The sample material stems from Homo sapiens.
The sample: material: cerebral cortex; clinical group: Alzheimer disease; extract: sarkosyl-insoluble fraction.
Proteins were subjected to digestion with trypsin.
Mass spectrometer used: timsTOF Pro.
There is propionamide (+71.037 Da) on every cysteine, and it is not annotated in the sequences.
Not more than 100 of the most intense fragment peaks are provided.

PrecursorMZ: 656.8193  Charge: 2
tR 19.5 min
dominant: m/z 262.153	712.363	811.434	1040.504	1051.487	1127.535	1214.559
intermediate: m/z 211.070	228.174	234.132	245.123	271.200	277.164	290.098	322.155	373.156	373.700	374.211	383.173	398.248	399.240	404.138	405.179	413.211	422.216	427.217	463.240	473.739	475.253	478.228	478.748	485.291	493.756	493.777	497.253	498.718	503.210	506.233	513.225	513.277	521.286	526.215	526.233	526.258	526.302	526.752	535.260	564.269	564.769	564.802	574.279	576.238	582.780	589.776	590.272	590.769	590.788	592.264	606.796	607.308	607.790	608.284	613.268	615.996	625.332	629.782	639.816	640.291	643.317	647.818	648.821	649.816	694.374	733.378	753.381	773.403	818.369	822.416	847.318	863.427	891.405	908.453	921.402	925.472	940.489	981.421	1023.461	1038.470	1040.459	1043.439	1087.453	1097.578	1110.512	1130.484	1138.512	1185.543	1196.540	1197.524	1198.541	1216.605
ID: LRENPYYDSR - 0.70; alternatively anything else - 0.30
Neutral mass: 1311.624 Da
Ions assigned: 245.123 is y2-NH3 | 262.153 is y2 | 399.240 is b3 | 513.225 is y8-H2O^2 | 513.277 is b4 | 647.818 is p-H2O^2 | 773.403 is b6 | 1043.439 is y8 | 1051.487 is b8 | 1138.512 is b9